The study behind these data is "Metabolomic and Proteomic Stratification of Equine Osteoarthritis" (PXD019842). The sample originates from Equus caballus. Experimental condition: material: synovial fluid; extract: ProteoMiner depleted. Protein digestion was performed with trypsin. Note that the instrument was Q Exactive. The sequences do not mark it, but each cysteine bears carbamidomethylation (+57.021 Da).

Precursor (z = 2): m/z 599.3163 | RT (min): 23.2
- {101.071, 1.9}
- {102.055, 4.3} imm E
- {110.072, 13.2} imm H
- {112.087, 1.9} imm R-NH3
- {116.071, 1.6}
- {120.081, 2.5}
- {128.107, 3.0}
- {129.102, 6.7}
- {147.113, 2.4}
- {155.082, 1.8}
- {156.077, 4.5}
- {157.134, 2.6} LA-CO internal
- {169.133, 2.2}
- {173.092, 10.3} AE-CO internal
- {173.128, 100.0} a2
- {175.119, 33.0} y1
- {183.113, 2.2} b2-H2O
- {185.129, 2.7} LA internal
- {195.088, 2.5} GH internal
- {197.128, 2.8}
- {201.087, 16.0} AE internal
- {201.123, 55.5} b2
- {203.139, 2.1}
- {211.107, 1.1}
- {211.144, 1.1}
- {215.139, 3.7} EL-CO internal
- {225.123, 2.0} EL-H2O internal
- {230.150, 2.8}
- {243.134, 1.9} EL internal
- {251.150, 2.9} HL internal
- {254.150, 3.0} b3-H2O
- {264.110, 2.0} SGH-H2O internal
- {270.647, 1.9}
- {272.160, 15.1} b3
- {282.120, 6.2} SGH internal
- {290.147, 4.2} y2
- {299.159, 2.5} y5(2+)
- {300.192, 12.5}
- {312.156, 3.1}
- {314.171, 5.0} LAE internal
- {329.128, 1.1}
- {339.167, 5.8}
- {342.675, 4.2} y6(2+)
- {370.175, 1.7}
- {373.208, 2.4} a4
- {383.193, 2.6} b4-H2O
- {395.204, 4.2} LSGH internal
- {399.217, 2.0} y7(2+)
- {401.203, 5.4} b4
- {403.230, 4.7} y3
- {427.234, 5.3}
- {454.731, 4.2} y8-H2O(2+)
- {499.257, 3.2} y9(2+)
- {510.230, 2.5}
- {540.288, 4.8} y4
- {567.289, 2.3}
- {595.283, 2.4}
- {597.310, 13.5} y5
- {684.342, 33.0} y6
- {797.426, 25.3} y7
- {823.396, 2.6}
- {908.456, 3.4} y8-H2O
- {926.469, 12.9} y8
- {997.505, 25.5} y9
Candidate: SLAELSGHLDR [firm, 99%]
Mods: none; Molecular formula: C50H84N16O18; Theoretical neutral mass: 1196.6149 Da; Matched intensity: 85%; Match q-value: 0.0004; Residues whose order the peaks leave open: S1-L2